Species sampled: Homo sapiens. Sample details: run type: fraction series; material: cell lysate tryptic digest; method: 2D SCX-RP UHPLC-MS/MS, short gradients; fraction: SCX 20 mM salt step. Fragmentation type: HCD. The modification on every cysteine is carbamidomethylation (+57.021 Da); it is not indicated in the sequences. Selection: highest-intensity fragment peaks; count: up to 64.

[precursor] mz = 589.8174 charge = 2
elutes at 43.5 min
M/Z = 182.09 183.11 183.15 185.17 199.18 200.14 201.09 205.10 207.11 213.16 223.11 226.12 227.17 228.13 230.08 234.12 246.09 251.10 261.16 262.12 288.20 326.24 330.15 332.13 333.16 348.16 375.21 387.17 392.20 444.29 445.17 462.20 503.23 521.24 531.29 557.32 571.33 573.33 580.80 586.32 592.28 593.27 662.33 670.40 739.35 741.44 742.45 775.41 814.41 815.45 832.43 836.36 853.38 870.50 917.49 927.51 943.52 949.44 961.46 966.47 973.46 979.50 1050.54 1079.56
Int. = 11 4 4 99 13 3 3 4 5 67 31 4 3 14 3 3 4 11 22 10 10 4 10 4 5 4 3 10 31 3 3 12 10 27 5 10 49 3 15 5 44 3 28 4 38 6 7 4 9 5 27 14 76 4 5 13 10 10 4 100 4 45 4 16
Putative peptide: VLLNFAEMNK
Conf.: high
PTMs: none
Calculated monoisotopic mass: 1177.6165 Da
Cleavages seen: 8 of 9
Protein's organism: Homo sapiens
Observed mass: 1177.620 Da
Residues the ladder does not order: N9-K10
Fragment assignments: 261.16 y2 | 392.20 y3 | 521.24 y4 | 592.28 y5 | 739.35 y6 | 853.38 y7 | 966.47 y8 | 1079.56 y9 | 213.16 b2 | 326.24 b3 | 503.23 y4-H2O | 836.36 y7-NH3 | 949.44 y8-NH3 | 185.17 a2 | 199.18 internal LL-CO | 200.14 internal LN-CO | 201.09 internal AE | 227.17 internal LL | 228.13 internal LN | 234.12 internal NF-CO | 246.09 internal MN | 262.12 internal NF | 330.15 internal FAE-H2O | 332.13 internal AEM | 333.16 internal NFA | 348.16 internal FAE | 375.21 internal LNF | 462.20 internal NFAE